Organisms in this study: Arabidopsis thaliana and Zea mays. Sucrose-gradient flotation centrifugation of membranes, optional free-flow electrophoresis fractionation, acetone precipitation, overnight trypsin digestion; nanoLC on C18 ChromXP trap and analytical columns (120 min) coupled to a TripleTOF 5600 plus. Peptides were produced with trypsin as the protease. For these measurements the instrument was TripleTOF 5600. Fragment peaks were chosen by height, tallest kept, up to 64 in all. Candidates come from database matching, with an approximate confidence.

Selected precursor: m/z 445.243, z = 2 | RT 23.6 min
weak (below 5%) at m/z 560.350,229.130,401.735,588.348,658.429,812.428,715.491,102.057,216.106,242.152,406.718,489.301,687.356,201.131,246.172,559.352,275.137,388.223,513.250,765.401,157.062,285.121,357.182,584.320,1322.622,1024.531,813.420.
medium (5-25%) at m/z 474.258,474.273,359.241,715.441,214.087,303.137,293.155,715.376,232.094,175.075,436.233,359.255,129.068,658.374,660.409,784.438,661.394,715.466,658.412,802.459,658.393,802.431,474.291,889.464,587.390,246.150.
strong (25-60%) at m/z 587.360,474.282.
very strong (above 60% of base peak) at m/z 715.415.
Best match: SSGALDLAR, 0.99
PTMs: none; Elemental formula: C36H64N12O14; Calculated monoisotopic mass: 888.4665 Da; Bonds covered: 8 of 8; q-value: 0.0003; Source protein: Methyltransferase (Zm00014a_033495, A0A3L6D919); Protein positions: 4-12; Precursor neutral mass: 888.471 Da; Order not shown by the fragments: none
Peak annotations: 129.068: int(GA), 157.062: b2-H2O+, 175.075: b2+, 214.087: b3-H2O+, 229.130: y2-NH3+, 232.094: b3+, 242.152: int(GAL), 246.150: y2+, 275.137: a4+, 285.121: b4-H2O+, 303.137: b4+, 357.182: int(GALD), 359.241: y3+, 401.735: y8++, 436.233: prec-H2O++, 474.273: y4+, 513.250: b6-H2O+, 587.360: y5+, 658.393: y6+, 715.376: b8+, 715.415: y7+, 784.438: y8-H2O+, 802.431: y8+